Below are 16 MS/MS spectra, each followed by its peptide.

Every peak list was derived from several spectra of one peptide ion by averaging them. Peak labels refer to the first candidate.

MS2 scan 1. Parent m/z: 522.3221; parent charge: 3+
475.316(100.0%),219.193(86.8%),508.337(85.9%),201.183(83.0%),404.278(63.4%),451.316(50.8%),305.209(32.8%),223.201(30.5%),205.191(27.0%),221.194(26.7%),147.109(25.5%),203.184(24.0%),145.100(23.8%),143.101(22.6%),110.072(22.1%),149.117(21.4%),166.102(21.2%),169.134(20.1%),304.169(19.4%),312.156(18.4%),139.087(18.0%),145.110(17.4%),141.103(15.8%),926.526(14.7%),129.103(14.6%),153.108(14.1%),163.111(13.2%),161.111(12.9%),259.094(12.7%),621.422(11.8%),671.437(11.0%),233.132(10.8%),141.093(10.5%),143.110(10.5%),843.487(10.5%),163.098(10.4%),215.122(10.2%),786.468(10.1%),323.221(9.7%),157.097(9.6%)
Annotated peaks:
mz,ion
451.32,y1
508.34,y2
621.42,y3
404.28,b1
475.32,b2
671.44,b4
786.47,b5
843.49,b6
926.53,b7-H2O
312.16,internal PVD
305.21,tag ion
Possible peptides:
#1 (+304.21)-VAPVDGTIGK(+304.21)	very strong

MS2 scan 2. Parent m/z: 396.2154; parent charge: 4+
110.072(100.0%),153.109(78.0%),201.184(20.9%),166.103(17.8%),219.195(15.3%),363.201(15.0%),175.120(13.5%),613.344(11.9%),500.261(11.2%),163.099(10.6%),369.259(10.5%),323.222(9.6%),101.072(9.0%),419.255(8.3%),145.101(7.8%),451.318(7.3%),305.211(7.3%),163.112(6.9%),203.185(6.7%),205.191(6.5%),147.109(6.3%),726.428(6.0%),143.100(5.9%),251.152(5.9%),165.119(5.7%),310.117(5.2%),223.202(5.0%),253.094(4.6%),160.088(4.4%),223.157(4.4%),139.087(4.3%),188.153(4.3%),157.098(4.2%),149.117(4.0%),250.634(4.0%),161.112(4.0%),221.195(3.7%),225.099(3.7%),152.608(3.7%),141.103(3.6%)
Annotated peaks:
mz,ion
175.12,y1
363.20,y3
500.26,y4
250.63,y4²⁺
613.34,y5
726.43,y6
419.26,b1
310.12,internal GDH
101.07,Imm-Q
110.07,Imm-H
305.21,tag ion
Possible peptides:
#1 (+304.21)-NQGDHLLHSTR	very strong

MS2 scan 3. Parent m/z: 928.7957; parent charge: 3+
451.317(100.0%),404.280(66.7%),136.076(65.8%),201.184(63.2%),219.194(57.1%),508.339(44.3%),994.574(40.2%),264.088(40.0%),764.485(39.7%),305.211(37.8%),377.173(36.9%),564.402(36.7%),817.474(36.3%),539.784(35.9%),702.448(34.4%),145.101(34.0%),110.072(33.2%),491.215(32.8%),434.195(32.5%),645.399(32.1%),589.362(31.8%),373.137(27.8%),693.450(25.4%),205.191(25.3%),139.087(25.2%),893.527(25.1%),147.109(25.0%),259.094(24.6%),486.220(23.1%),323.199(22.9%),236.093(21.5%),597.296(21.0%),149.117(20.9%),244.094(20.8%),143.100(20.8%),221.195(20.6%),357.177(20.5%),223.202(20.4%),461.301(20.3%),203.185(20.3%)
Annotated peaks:
mz,ion
451.32,y1
508.34,y2
645.40,y3
323.20,y3²⁺
539.78,y7²⁺
597.30,y8²⁺
404.28,b1
461.30,b2
589.36,b4
702.45,b5
817.47,b6
357.18,internal AGIN(+0.98)
110.07,Imm-H
136.08,Imm-Y
305.21,tag ion
Possible peptides:
#1 (+304.21)-VGAGIN(+0.98)YTTFFDN(+0.98)GFNDHGK(+304.21)	strong
#2 (+304.21)-VGAGIN(+0.98)YTTFFDNGFN(+0.98)DHGK(+304.21)	very weak
These differ only in where the modification sits.

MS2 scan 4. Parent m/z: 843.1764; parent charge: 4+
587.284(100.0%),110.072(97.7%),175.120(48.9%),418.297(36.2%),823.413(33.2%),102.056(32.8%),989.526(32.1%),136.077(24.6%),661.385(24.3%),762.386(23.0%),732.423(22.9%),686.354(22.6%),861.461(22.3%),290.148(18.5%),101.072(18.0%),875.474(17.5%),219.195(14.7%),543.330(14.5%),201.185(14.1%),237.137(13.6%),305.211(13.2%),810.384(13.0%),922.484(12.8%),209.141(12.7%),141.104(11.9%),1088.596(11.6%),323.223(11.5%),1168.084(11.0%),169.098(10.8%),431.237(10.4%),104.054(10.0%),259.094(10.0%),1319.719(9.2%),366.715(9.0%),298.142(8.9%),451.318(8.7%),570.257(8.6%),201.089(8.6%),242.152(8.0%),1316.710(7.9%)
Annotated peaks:
mz,ion
175.12,y1
290.15,y2
587.28,y5
686.35,y6
823.41,y7
922.48,y8
1319.72,y12
418.30,b1
661.39,b3
732.42,b4
861.46,b5
989.53,b6
1088.60,b7
1316.71,b9
1168.08,b18²⁺
570.26,y5-NH3
141.10,internal PA-CO
169.10,internal PA
201.09,internal EA
209.14,internal VH-CO
237.14,internal VH
298.14,internal PAE
101.07,Imm-Q
102.06,Imm-E
104.05,Imm-M
110.07,Imm-H
305.21,tag ion
Possible peptides:
#1 (+304.21)-LNEAEQVLDMFGDHFGLNIVHVPAEDR	very strong

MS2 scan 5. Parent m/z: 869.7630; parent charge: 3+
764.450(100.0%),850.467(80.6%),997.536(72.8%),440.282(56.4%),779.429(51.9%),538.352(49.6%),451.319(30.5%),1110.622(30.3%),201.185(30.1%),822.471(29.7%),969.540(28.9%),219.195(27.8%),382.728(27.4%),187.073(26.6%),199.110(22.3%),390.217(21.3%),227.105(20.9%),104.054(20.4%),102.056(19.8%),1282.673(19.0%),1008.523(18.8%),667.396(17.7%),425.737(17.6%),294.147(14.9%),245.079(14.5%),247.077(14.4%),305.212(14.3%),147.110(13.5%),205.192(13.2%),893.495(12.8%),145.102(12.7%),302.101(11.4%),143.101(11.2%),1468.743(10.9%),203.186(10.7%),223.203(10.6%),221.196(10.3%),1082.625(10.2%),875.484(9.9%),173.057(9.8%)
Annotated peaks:
mz,ion
451.32,y1
538.35,y2
667.40,y3
764.45,y4
382.73,y4²⁺
893.50,y5
1008.52,y6
779.43,b4
850.47,b5
997.54,b6
1110.62,b7
1282.67,b9
1468.74,b11
875.48,y5-H2O
822.47,a5
969.54,a6
1082.63,a7
173.06,internal GD
187.07,internal GE
199.11,internal EP-CO
227.11,internal EP
245.08,internal DE
247.08,internal MD
302.10,internal DGE
102.06,Imm-E
104.05,Imm-M
305.21,tag ion
Possible peptides:
#1 (+304.21)-Q(-17.03)TVYAFLGDGEMDEPESK(+304.21)	very strong

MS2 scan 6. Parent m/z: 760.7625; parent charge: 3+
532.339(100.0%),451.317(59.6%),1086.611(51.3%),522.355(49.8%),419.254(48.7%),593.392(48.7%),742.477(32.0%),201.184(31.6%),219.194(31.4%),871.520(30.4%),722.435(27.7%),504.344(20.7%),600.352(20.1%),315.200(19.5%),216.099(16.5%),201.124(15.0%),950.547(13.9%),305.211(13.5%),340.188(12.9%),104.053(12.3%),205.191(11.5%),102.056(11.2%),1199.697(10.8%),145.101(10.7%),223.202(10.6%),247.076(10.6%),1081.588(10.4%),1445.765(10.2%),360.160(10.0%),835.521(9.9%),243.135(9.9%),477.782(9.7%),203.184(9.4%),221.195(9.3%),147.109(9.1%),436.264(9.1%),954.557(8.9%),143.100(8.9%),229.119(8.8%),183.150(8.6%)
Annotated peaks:
mz,ion
451.32,y1
522.36,y2
593.39,y3
722.44,y4
835.52,y5
950.55,y6
1081.59,y7
419.25,b1
532.34,b2
742.48,b4
871.52,b5
1086.61,b7
1199.70,b8
1445.77,b10
954.56,b6-H2O
504.34,a2
201.12,internal DL-CO
216.10,internal TN
229.12,internal DL
243.14,internal IE
247.08,internal MD
340.19,internal PIE
360.16,internal IMD
102.06,Imm-E
104.05,Imm-M
305.21,tag ion
Possible peptides:
#1 (+304.21)-NLPIETNIMDLEAAK(+304.21)	very strong

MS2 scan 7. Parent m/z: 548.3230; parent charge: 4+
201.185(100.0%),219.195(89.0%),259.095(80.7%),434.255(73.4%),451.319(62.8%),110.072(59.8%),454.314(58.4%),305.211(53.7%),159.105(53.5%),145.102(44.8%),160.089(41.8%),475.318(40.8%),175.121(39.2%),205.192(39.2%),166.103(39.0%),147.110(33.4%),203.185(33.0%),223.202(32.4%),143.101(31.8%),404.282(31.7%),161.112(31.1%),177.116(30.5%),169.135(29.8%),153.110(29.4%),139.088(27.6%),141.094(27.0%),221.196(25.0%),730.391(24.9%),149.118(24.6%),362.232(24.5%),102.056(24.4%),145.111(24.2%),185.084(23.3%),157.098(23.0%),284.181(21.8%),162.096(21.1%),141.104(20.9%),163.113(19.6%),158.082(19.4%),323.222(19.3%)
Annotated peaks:
mz,ion
175.12,y1
730.39,y6
404.28,b1
475.32,b2
454.31,b3²⁺
102.06,Imm-E
305.21,tag ion
Possible peptides:
#1 (+304.21)-VAK(+304.21)PVEEVNAEIQR	strong

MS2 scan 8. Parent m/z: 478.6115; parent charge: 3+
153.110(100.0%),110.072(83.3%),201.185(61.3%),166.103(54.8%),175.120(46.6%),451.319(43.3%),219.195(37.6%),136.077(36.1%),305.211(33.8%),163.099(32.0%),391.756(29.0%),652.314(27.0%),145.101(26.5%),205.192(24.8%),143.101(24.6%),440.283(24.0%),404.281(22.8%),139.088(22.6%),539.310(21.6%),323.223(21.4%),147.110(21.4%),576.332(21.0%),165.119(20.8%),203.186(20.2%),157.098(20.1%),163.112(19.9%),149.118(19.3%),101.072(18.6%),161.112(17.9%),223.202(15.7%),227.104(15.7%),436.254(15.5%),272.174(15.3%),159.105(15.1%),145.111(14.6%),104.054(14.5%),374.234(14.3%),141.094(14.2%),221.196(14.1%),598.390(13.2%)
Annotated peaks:
mz,ion
175.12,y1
272.17,y2
391.76,y6²⁺
436.25,b1
539.31,y4-NH3
101.07,Imm-Q
104.05,Imm-M
305.21,tag ion
Possible peptides:
#1 (+304.21)-MTDLIQRPR	very strong

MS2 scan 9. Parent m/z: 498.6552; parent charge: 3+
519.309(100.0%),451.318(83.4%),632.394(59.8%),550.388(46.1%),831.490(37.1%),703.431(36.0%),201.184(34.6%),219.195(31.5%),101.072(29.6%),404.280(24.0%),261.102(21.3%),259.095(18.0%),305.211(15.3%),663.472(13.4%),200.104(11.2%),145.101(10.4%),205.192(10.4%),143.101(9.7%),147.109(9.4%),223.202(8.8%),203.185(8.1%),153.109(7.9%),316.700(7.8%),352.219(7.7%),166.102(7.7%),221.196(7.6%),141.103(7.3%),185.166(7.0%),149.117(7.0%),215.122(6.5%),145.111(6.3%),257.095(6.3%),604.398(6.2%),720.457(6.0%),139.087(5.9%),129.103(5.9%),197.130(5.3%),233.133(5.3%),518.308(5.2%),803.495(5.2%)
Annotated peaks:
mz,ion
451.32,y1
550.39,y2
663.47,y3
404.28,b1
519.31,b2
632.39,b3
703.43,b4
831.49,b5
604.40,a3
803.50,a5
200.10,internal AQ
101.07,Imm-Q
305.21,tag ion
Possible peptides:
#1 (+304.21)-VDLAQLVK(+304.21)	very strong

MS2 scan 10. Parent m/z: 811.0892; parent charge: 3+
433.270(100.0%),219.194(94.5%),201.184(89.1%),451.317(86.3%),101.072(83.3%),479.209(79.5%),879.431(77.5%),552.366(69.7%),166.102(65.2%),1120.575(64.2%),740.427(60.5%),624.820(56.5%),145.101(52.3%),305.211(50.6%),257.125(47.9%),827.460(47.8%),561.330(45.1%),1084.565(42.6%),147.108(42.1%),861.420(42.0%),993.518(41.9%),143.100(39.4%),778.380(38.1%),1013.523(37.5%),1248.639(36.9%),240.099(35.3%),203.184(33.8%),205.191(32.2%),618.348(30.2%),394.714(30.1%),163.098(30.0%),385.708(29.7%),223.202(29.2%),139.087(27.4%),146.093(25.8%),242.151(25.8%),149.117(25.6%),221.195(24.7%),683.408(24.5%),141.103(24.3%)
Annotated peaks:
mz,ion
451.32,y1
552.37,y2
683.41,y3
740.43,y4
827.46,y5
1013.52,y7
1084.57,y8
433.27,b1
561.33,b2
618.35,b3
778.38,b4
879.43,b5
1120.58,b7
1248.64,b8
861.42,b5-H2O
242.15,internal LQ
257.13,internal QQ
101.07,Imm-Q
305.21,tag ion
Possible peptides:
#1 (+304.21)-QQGC(+57.02)TLQQVADASGMTK(+304.21)	very strong

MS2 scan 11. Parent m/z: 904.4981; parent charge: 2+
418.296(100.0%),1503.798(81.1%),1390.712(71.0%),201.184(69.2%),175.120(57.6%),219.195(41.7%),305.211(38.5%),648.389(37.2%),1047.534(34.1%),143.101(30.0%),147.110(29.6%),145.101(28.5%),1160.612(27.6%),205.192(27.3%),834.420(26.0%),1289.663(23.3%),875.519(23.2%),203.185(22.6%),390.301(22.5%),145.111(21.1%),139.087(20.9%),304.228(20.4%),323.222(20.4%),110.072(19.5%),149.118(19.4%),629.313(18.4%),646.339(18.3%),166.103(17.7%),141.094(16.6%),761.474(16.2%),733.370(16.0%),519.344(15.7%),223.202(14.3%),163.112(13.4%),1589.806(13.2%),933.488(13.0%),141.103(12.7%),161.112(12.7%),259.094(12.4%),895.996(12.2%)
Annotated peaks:
mz,ion
175.12,y1
646.34,y5
733.37,y6
834.42,y7
933.49,y8
1047.53,y9
1160.61,y10
1289.66,y11
1390.71,y12
418.30,b1
519.34,b2
648.39,b3
761.47,b4
875.52,b5
629.31,y5-NH3
1503.80,b11-NH3
390.30,a1
896.00,prec-NH3²⁺
305.21,tag ion
Possible peptides:
#1 (+304.21)-LTEINVTSPTC(+57.02)IR	very strong

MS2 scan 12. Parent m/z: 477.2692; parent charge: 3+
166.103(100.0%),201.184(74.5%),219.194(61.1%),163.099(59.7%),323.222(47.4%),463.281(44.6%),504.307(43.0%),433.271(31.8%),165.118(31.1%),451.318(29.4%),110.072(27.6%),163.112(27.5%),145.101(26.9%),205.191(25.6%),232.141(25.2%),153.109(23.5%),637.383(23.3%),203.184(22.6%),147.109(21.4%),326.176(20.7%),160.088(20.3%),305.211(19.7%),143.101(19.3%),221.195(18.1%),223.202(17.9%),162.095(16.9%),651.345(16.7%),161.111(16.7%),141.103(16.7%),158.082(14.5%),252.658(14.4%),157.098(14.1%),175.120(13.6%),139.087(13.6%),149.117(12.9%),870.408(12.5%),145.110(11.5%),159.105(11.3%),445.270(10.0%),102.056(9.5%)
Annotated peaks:
mz,ion
451.32,y1
637.38,y3
433.27,b1
504.31,b2
651.35,b3
102.06,Imm-E
305.21,tag ion
Possible peptides:
#1 (+304.21)-QAM(+15.99)AAGEK(+304.21)	strong

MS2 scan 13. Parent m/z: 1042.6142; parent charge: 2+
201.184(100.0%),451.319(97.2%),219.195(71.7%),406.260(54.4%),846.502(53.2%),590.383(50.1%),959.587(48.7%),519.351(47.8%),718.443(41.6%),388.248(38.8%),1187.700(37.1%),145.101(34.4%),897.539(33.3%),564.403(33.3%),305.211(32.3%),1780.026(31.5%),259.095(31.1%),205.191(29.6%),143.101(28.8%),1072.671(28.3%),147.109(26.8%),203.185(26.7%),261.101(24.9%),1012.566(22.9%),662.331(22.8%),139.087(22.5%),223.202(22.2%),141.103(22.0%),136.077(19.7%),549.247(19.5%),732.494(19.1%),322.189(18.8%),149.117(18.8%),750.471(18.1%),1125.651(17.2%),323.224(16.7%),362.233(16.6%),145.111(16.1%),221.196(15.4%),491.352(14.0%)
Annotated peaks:
mz,ion
451.32,y1
564.40,y2
750.47,y4
897.54,y5
1012.57,y6
1125.65,y7
406.26,b1
519.35,b2
590.38,b3
718.44,b4
846.50,b5
959.59,b6
1072.67,b7
1187.70,b8
491.35,a2
305.21,tag ion
Possible peptides:
#1 (+304.21)-TLAQQLIDFGEIK(+304.21)	very strong

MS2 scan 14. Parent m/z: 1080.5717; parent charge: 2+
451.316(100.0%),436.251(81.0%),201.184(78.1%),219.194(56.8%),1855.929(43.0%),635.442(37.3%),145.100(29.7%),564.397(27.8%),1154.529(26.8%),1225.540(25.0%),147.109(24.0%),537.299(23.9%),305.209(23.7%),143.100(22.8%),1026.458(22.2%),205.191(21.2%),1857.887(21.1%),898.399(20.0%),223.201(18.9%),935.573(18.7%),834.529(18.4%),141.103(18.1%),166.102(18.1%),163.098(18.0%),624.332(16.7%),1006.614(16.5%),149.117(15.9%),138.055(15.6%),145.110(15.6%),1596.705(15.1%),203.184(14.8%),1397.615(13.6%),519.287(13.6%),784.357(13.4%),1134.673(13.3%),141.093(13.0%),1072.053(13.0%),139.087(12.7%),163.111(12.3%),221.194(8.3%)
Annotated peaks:
mz,ion
451.32,y1
564.40,y2
635.44,y3
834.53,y5
935.57,y6
1006.61,y7
1134.67,y8
436.25,b1
537.30,b2
624.33,b3
784.36,b4
898.40,b5
1026.46,b6
1154.53,b7
1225.54,b8
519.29,b2-H2O
1072.05,prec-NH3²⁺
305.21,tag ion
Possible peptides:
#1 (+304.21)-MTSC(+57.02)NQQATAQALK(+304.21)	very strong

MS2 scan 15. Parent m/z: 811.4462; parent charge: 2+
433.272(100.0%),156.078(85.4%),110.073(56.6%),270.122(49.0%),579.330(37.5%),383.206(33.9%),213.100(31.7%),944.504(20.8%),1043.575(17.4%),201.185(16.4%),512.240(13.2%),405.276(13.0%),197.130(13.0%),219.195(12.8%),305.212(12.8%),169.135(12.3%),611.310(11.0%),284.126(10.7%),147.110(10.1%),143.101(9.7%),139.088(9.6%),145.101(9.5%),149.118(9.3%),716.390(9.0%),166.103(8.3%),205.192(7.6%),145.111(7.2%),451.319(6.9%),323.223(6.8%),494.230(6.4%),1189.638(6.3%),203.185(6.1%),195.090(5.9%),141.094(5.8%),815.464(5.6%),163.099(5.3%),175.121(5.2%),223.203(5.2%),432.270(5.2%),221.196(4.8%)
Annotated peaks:
mz,ion
156.08,y1
213.10,y2
270.12,y3
383.21,y4
579.33,y6
1189.64,y12
433.27,b1
716.39,b4
815.46,b5
944.50,b6
1043.58,b7
195.09,y2-H2O
405.28,a1
169.14,internal VP-CO
197.13,internal VP
284.13,internal PGE
512.24,internal PGEVE
611.31,internal PGEVEV
110.07,Imm-H
305.21,tag ion
Possible peptides:
#1 (+304.21)-QPGEVEVPVIGGH	very strong

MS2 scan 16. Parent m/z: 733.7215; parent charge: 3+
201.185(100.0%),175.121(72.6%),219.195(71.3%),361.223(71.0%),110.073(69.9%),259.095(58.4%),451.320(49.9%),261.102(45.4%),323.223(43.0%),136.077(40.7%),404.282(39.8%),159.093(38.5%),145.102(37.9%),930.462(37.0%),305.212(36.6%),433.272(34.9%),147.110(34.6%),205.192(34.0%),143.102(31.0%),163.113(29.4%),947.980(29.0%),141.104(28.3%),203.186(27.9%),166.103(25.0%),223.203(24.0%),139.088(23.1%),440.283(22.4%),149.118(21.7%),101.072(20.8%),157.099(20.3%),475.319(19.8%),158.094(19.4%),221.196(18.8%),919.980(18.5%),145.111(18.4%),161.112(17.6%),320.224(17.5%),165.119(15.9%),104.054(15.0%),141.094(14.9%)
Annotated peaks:
mz,ion
175.12,y1
361.22,y3
930.46,y8
433.27,b1
919.98,b12²⁺
158.09,y1-NH3
101.07,Imm-Q
159.09,Imm-W
305.21,tag ion
Possible peptides:
#1 (+304.21)-QLSFFWRPEEVDVSR	strong

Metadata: The sample is from Escherichia coli. The fragments were produced by HCD.